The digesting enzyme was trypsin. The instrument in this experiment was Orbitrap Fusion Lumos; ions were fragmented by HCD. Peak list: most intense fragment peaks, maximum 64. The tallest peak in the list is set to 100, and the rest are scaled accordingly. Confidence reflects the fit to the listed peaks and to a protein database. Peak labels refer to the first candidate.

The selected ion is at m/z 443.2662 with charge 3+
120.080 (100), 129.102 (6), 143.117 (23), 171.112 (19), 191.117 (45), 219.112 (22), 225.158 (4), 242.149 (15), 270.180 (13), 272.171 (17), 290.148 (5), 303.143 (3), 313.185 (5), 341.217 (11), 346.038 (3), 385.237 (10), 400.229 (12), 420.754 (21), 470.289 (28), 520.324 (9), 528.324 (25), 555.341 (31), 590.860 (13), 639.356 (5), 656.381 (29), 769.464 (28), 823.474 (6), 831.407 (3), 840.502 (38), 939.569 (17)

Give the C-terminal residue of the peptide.
R = arginine.

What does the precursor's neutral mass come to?
The calculation (m/z − 1.00728) × 3 returns 1326.777 Da.

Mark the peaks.
272.17 = y2+ +PR, 400.23 = y3+ +Q, 528.32 = y4+ +K, 656.38 = y5+ +Q, 769.46 = y6+ +L, 385.24 = y6++, 840.50 = y7+ +A, 420.75 = y7++, 939.57 = y8+ +V, 470.29 = y8++, 555.34 = y10++ +AV, 590.86 = y11++ +A, 219.11 = b2+ +FA, 290.15 = b3+ +A, 639.36 = y5-NH3+, 823.47 = y7-NH3+, 191.12 = a2+, 143.12 = int AV-CO, 171.11 = int AV, 242.15 = int LQ, 270.18 = int AVV, 313.19 = int ALQ, 341.22 = int AAVV, 120.08 = immonium F

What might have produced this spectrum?
FAAVVALQKQPR
Reliability: 99%

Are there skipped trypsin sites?
1, C-terminal to K9.

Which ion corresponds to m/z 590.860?
m/z 590.860 corresponds to y11++, i.e. the last 11 residues (AAVVALQKQPR), charge 2+.

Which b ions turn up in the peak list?
b2 and b3.

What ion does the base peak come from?
m/z 120.080 = immonium F; the immonium ion of phenylalanine.